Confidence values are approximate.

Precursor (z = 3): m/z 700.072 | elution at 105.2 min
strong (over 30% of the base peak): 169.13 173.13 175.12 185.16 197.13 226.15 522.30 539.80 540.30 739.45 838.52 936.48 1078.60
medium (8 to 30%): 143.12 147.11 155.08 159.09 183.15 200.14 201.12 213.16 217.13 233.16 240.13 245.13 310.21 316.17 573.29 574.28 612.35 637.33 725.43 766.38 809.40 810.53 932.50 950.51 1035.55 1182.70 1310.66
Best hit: IDLNRLLPKVGIEDIFSR (secure)
Modified residues: none
Molecular formula: C95H160N26O27
Calculated monoisotopic mass: 2097.1946 Da
Precursor neutral mass: 2097.194 Da
Order not shown by the fragments: I1-R5, P8-K9, G11-I12, I15-S17
Fragment ions:
936.48,y8
175.12,y1
838.52,b7
522.30,y4
245.13,y2-NH3
201.12,a2
612.35,b5
725.43,b6
1035.55,y9
766.38,y6
637.33,y5

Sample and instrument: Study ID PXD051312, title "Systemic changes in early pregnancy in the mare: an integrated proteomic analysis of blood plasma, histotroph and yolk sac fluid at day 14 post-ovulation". Sample source (organism): Equus caballus. The proteins had been digested by trypsin. Dissociation method: HCD.